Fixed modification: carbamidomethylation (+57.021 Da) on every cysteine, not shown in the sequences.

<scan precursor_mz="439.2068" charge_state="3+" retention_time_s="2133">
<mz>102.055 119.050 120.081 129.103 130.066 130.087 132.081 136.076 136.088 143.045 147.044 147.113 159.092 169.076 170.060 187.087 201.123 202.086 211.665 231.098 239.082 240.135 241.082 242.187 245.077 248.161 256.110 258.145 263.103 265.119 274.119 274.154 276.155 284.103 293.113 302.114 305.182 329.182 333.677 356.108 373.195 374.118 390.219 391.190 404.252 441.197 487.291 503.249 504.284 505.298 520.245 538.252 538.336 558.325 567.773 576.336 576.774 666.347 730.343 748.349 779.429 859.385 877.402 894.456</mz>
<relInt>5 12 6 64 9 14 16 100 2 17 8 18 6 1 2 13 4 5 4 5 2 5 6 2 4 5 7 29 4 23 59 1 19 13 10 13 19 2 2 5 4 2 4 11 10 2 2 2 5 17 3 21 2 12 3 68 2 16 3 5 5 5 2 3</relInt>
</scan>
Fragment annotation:
- y1 +K, 147.113
- y2 +E, 276.155
- y4 +FD, 538.252
- y5 +K, 666.347
- y5^2, 333.677
- y6 +I, 779.429
- y6^2, 390.219
- y7 +D, 894.456
- y9^2 +EE, 576.774
- b2 +YE, 293.113
- y1-H2O, 129.103
- y1-NH3, 130.087
- y2-H2O, 258.145
- y2-NH3^2, 130.066
- y3-H2O^2, 187.087
- y4-H2O, 520.245
- y8-H2O^2, 503.249
- y9-H2O^2, 567.773
- a2, 265.119
- int. IK, 242.187
- int. ED, 245.077
- int. FD, 263.103
- int. EED-H2O, 356.108
- int. EED, 374.118
- int. DIKF, 504.284
- E immonium, 102.055
- F immonium, 120.081
- Y immonium, 136.076
Match: YEEDIKFDEK, probability 0.99
Modified residues: none
Calculated mass: 1314.5980 Da
Mass error: +0.5 ppm
Matched intensity: 52%
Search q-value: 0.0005
Protein match: ATP/GTP-binding protein (CD630_32980, Q180E2)
Residues: 296-305
Taxon: Clostridioides difficile
Measured neutral mass: 1314.599 Da
Residues whose order the peaks leave open: F7-D8
Likely co-fragmented peptide: DWATVGTK [z=2] - y2 248.161, b2 302.114, y3 305.182, y4 404.252, y5 505.298, y6 576.336

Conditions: Taxonomy: Clostridioides difficile 630. The protease used was trypsin. Instrument used: Q Exactive HF. Fragmentation used: HCD.